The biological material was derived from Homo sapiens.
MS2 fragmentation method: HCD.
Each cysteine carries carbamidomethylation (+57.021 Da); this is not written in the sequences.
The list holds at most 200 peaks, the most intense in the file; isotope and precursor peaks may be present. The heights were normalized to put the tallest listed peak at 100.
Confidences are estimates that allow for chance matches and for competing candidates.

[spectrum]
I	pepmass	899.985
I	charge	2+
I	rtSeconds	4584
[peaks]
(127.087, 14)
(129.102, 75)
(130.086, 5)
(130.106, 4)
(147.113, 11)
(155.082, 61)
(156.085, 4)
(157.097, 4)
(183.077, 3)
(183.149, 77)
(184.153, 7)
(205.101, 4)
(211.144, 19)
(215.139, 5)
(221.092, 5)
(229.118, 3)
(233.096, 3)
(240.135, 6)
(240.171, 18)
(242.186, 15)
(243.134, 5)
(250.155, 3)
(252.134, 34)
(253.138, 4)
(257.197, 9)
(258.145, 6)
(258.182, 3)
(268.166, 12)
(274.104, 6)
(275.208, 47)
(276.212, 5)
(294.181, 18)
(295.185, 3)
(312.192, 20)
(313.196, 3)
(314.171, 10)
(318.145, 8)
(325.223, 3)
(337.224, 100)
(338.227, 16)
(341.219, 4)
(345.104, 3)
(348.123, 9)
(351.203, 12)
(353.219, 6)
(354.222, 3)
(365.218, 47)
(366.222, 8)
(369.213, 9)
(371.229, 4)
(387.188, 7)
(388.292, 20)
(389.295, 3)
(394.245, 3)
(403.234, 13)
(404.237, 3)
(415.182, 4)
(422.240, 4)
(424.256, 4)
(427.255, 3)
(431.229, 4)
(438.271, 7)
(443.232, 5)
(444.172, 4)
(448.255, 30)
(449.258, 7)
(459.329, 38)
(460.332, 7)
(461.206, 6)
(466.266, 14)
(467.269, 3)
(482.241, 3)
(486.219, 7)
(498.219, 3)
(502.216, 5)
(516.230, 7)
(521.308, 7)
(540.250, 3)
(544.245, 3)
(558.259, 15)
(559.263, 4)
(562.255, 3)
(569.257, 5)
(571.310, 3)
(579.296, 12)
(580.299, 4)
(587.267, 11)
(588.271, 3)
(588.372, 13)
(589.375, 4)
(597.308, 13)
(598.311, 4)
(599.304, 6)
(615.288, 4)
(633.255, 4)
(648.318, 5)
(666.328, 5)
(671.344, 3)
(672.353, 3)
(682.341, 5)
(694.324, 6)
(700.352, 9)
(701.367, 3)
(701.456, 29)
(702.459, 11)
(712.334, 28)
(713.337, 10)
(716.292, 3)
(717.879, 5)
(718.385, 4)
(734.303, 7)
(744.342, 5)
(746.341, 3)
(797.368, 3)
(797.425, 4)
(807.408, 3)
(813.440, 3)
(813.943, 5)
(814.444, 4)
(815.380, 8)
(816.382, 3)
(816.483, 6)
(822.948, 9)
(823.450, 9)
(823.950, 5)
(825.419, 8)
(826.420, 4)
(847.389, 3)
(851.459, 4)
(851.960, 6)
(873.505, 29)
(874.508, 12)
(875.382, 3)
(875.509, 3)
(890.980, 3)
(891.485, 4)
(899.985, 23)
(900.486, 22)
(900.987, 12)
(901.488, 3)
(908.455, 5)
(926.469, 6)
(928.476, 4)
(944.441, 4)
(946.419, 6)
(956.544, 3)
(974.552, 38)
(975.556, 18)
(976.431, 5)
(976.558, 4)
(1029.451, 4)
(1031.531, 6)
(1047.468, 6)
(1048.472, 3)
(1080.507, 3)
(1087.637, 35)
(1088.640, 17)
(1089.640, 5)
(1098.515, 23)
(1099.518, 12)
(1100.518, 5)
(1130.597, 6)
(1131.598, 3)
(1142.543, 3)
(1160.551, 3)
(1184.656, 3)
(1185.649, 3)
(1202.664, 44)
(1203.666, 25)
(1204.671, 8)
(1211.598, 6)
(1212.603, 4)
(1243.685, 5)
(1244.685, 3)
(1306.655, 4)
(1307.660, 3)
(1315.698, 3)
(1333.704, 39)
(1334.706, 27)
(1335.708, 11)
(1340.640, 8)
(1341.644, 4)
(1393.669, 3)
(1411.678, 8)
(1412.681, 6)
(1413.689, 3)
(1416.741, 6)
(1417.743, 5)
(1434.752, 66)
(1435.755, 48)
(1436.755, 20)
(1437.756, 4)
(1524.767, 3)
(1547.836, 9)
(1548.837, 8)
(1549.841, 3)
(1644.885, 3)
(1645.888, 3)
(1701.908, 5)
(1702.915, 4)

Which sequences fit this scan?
{"PGPITMDLTGDLEALKK": "99%"}

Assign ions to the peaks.
a4 337.224 | int. PI-CO 183.149 | y1-H2O 129.102 | y13 1434.752 | b2 155.082 | y13 13C 1435.755 | b4 365.218 | y2 275.208 | y11 1202.664 | y12 1333.704 | y9 974.552 | y4 459.329 | y10 1087.637 | b3 252.134 | b5-H2O 448.255 | y6 701.456 | y8 873.505 | b7 712.334 | y12 13C 1334.706 | y11 13C 1203.666 | b11 1098.515 | precursor++ 899.985 | precursor++ 13C 900.486 | int. PIT 312.192 | y13 13C2 1436.755 | y3 388.292 | int. PI 211.144 | y9 13C 975.556 | int. PIT-H2O 294.181 | y10 13C 1088.640 | a4 13C 338.227 | int. LK 242.186 | int. PITMD 558.259 | b5 466.266 | a2 127.087 | y5 588.372 | b6 597.308 | b11 13C 1099.518 | y8 13C 874.508 | b6-H2O 579.296 | precursor++ 13C2 900.987 | int. GPI 268.166 | y6 13C 702.459 | y1 147.113 | y12 13C2 1335.708 | int. LEA 314.171 | b7 13C 713.337 | y15++ 13C 823.450 | int. TMD 348.123 | y15++ 822.948 | y2-H2O 257.197 | y14 1547.836 | int. GPIT 369.213 | b14 1411.678 | b4 13C 366.222 | y11 13C2 1204.671 | b13 1340.640 | y14 13C 1548.837 | b8 825.419 | int. PI-CO 13C 184.153 | y4 13C 460.332 | a5 438.271 | b5-H2O 13C 449.258 | int. DLTG 387.188 | b7-H2O 694.324 | y13-H2O 1416.741 | b14 13C 1412.681 | int. ITMD 461.206 | b12 1211.598 | y7 816.483 | y16++ 13C 851.960 | int. TGD 274.104 | b9 926.469 | b11 13C2 1100.518 | y13-H2O 13C 1417.743 | y16 1701.908 | int. IT 215.139 | y1-NH3 130.086 | y15++ 13C2 823.950 | y13++ 717.879 | int. PITM 443.232 | int. LE 243.134 | y15-H2O++ 813.943 | y2 13C 276.212 | y10 13C2 1089.640 | b9-H2O 908.455 | b6 13C 598.311 | b2 13C 156.085 | y16 13C 1702.915 | y1-H2O 13C 130.106 | y9 13C2 976.558 | int. GDLE 415.182 | a8 797.425 | y16++ 851.459 | y5 13C 589.375 | b13 13C 1341.644 | b12 13C 1212.603 | y13 13C3 1437.756 | b6-H2O 13C 580.299 | b3 13C 253.138 | int. PITMD 13C 559.263 | y15-H2O++ 13C 814.444 | y13++ 13C 718.385 | precursor-H2O++ 13C 891.485 | b8 13C 826.420 | int. TM-CO 205.101 | y11-H2O 1184.656 | y15 1644.885 | y9-H2O 956.544 | int. LEAL 427.255 | y15 13C 1645.888 | precursor++ 13C3 901.488 | y14 13C2 1549.841 | y3 13C 389.295 | y11-H2O 13C 1185.649 | y8 13C2 875.509 | b11-H2O 1080.507 | b5 13C 467.269 | b15 1524.767 | int. TM 233.096 | int. PIT 13C 313.196 | precursor-H2O++ 890.980 | y2-NH3 258.182 | int. DL 229.118 | int. PITMDL 671.344 | b8-H2O 807.408 | int. PIT-H2O 13C 295.185 | y12-H2O 1315.698 | b14-H2O 1393.669 | b14 13C2 1413.689

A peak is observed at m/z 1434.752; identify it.
m/z 1434.752 is y13: the last 13 residues (TMDLTGDLEALKK), charge 1+.